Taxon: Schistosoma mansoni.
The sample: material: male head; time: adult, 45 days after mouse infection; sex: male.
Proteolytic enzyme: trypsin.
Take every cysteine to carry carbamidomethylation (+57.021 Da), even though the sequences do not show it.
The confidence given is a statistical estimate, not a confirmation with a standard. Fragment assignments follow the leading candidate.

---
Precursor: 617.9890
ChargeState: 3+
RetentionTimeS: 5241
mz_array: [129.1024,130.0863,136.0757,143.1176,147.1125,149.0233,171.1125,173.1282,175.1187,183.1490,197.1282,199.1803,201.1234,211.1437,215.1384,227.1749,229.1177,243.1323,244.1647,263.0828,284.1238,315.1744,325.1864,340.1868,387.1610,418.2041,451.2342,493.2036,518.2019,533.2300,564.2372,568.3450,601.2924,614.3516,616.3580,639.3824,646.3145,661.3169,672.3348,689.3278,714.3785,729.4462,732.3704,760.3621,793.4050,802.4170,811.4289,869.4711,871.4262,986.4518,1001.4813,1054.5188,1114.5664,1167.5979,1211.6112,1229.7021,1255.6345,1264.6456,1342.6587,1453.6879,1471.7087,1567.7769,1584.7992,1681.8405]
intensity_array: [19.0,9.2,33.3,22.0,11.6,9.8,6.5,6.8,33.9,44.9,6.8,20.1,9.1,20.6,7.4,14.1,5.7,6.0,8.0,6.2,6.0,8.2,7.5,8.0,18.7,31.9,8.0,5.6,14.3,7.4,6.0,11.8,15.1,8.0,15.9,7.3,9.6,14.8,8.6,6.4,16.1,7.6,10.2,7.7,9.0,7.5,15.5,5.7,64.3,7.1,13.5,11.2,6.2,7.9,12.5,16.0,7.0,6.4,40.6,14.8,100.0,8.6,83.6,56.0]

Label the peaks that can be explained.
175.1187 y1 | 418.2041 y3 | 533.2300 y4 | 646.3145 y5 | 871.4262 y7 | 986.4518 y8 | 1255.6345 y10 | 1342.6587 y11 | 1471.7087 y12 | 1584.7992 y13 | 1681.8405 y14 | 171.1125 b2 | 1453.6879 y12-H2O | 1567.7769 y13-NH3 | 143.1176 a2 | 173.1282 internal SL-CO | 183.1490 internal PL-CO | 197.1282 internal VP | 201.1234 internal SL | 211.1437 internal PL | 215.1384 internal LE-CO | 229.1177 internal LD | 243.1323 internal LE | 340.1868 internal PLE

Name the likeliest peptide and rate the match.
1. AVPLESLRDPQLDQDR: 99%

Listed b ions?
b2.

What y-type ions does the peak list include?
y1, y3, y4, y5, y7, y8, y10, y11, y12, y13 and y14.

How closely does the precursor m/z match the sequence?
Error in ppm: -1.9 (calculated m/z 617.9902).

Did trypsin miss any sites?
1, after R8.